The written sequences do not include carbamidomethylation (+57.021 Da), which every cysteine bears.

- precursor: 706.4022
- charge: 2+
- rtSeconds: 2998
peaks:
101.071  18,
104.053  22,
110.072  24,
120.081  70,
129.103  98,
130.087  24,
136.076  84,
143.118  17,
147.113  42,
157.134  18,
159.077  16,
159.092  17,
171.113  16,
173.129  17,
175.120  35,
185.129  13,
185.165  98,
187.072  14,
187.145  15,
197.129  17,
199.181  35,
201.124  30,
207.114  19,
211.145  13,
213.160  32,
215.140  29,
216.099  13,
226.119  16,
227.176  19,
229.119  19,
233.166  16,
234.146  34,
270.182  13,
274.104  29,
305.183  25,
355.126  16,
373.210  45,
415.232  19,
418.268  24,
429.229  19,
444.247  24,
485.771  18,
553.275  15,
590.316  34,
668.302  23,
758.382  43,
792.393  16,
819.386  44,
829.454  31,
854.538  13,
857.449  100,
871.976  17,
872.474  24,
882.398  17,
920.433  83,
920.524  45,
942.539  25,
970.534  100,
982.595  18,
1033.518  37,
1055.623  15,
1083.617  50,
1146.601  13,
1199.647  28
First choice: IVGCGAALLLAPEK
Confidence: near certain, 99%
Could also be: none
Modified residues: only the fixed ones; Molecular formula: C63H110N16O18S; Monoisotopic mass: 1410.7905 Da; Specificity: one end was not made by the enzyme; Residues whose order the peaks leave open: I1-V2, G5-A6, A7-L10, P12-E13
What each peak is: 147.113 y1 +K, 373.210 y3 +PE, 444.247 y4 +A, 854.538 y8, 982.595 y10 +GA, 1199.647 y12 +GC, 213.160 b2 +IV, 270.182 b3 +G, 129.103 y1-H2O, 130.087 y1-NH3, 185.165 a2

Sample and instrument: Recorded for this sample: organism: mouse cecal microbiota; treatment: 100% U-13C glucose labelling; medium: deoxygenated M9 medium with 0.3 g/L sodium thioglycolate; setting: anaerobic incubation. The proteins had been digested by trypsin. Recorded with HCD fragmentation (instrument: Orbitrap Fusion Lumos).